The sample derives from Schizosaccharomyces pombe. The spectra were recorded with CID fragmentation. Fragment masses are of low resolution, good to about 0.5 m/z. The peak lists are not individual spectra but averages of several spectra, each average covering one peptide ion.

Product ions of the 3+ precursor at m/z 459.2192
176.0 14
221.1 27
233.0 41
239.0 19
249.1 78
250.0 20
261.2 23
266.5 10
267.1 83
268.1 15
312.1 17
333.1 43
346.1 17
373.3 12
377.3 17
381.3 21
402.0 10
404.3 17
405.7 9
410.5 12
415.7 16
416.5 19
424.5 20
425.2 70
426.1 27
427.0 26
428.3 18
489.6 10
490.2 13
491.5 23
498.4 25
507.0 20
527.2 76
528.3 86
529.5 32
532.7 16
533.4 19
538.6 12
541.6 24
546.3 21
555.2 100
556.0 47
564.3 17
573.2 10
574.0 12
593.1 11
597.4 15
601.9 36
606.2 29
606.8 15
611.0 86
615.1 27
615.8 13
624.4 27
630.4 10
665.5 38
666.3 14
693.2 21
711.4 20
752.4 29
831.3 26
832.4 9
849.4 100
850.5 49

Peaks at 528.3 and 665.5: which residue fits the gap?
The gap equals 137.2 and corresponds to histidine (H), which has a residue mass of 137.1.

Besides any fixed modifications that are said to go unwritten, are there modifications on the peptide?
Negative.

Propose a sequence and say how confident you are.
* HEPYPSHFSFK: confident

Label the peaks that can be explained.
{"381.3": "y3", "528.3": "y4", "665.5": "y5", "333.1": "y5²⁺", "752.4": "y6", "849.4": "y7", "507.0": "y8²⁺", "555.2": "y9²⁺", "267.1": "b2", "527.2": "b4", "711.4": "b6", "249.1": "b2-H2O", "850.5": "y7 iso1"}

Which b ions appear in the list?
b2, b4 and b6.

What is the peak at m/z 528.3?
For m/z 528.3, the assignment is y4: the last 4 residues (FSFK), charge 1+.